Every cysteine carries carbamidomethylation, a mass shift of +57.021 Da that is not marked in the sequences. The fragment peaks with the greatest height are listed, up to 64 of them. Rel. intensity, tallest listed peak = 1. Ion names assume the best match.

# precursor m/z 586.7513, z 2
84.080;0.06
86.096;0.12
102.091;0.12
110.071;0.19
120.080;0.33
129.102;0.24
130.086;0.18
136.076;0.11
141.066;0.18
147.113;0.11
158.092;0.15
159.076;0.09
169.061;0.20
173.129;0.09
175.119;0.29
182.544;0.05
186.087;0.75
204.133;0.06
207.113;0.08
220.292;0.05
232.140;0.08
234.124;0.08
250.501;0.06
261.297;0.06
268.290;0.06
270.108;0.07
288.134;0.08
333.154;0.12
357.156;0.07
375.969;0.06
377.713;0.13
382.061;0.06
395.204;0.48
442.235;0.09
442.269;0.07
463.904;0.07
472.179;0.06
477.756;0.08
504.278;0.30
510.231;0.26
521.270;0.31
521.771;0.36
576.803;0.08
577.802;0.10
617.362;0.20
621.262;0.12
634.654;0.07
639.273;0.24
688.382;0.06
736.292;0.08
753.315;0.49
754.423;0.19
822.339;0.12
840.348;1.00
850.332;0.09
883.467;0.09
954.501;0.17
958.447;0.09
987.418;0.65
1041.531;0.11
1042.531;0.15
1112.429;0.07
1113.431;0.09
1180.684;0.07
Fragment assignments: immonium F at 120.080, immonium Y at 136.076, a(2) at 158.092, b(2)-17 at 169.061, y(1) at 175.119, b(2) at 186.087, y(2) at 232.140, b(3) at 333.154, y(3) at 395.204, y(4) at 510.231, y(5)-18 at 621.262, y(5) at 639.273, y(6)-17 at 736.292, y(6) at 753.315, y(7)-18 at 822.339, y(7) at 840.348, y(8) at 987.418
Likeliest peptide: ANFSNEDYGR (confident)
Modified residues: none
Molecular formula: C49H69N15O19
Calculated mass: 1171.4894 Da
Neutral mass: 1171.488 Da
Cleavage: one end was not made by the enzyme
Order not shown by the fragments: A1-N2

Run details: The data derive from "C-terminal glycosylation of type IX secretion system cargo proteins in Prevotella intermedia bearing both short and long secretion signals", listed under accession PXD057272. Sample source (organism): Prevotella intermedia ATCC 25611 = DSM 20706. Experimental condition: strain: ATCC 25611; medium: brain-heart infusion and tryptic soy broth with hemin, vitamin K and cysteine; time: 24 h growth. Cleaved with trypsin. MS instrument: Orbitrap Fusion Lumos.